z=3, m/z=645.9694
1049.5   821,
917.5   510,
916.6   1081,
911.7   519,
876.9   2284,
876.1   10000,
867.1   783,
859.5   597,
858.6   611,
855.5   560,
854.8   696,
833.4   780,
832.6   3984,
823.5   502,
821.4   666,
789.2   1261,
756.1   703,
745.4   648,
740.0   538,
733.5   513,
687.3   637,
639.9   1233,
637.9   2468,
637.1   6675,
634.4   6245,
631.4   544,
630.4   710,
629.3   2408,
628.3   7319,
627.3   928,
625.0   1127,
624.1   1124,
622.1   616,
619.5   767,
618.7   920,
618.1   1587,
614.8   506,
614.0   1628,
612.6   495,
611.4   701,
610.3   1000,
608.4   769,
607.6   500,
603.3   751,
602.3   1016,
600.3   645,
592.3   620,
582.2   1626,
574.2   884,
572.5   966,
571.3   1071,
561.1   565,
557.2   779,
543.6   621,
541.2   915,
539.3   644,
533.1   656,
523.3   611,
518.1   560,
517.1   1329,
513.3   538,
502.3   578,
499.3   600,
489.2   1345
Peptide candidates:
1. NASSSSSSHSSTEGLQELK [almost certain]
Molecular formula: C76H126N24O35
Calculated mass: 1934.8817 Da
Precursor mass error: +2.4 ppm
Share of listed intensity explained: 22%
Backbone bonds with an ion: 6 of 18
Order not fixed by the main ion series: N1-A2, H9-E13, G14-K19
Peak assignments:
* 499.3 = y4-18
* 517.1 = y4 or b6-17
* 614.8 = y11^2
* 687.3 = y6
* 745.4 = y14^2
* 789.2 = y15^2
* 832.6 = y16^2
* 876.1 = y17^2

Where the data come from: Sample details: run type: standard; material: synthetic tryptic peptide pool. The mass spectrometer used was Orbitrap Fusion ETD, with CID as the fragmentation method. Low-resolution MS/MS; allow 0.5 m/z on fragment masses. Material: synthetic peptides.